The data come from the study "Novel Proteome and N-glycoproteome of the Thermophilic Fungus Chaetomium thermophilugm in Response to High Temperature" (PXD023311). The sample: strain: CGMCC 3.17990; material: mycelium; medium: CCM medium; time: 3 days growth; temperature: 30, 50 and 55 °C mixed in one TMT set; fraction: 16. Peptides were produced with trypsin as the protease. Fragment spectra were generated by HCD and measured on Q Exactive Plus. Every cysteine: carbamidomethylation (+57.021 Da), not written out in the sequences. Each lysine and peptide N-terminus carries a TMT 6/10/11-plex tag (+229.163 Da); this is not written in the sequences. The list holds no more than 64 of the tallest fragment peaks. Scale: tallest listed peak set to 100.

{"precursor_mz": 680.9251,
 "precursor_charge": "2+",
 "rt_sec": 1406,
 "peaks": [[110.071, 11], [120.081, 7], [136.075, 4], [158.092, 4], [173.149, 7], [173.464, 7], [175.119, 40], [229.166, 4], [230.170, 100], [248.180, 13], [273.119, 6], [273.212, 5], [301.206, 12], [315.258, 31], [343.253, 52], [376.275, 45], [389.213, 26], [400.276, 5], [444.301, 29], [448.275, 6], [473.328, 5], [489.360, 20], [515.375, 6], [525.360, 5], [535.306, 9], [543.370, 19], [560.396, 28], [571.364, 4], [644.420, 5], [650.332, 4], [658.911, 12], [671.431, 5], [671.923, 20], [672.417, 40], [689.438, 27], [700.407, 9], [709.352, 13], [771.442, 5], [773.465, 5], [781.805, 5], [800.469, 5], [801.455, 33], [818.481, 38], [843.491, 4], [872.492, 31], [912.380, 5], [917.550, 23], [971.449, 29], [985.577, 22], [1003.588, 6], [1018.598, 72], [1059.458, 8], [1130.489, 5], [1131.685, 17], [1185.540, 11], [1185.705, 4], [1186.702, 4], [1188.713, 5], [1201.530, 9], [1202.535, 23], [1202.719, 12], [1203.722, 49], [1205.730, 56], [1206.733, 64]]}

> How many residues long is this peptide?
Peptide length = 8 residues.

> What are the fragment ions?
376.28 = y1 +K; 489.36 = y2 +L; 560.40 = y3 +A; 689.44 = y4 +E; 818.48 = y5 +E; 917.55 = y6 +V; 1018.60 = y7 +T; 343.25 = b1 +I; 444.30 = b2 +T; 543.37 = b3 +V; 672.42 = b4 +E; 801.46 = b5 +E; 872.49 = b6 +A; 985.58 = b7 +L; 671.43 = y4-H2O; 800.47 = y5-H2O; 525.36 = b3-H2O; 315.26 = a1; 515.38 = a3; 644.42 = a4; 773.47 = a5; 671.92 = p-H2O++; 230.17 = tag ion

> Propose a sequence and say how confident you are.
1) ITVEEALK (confidence 99%)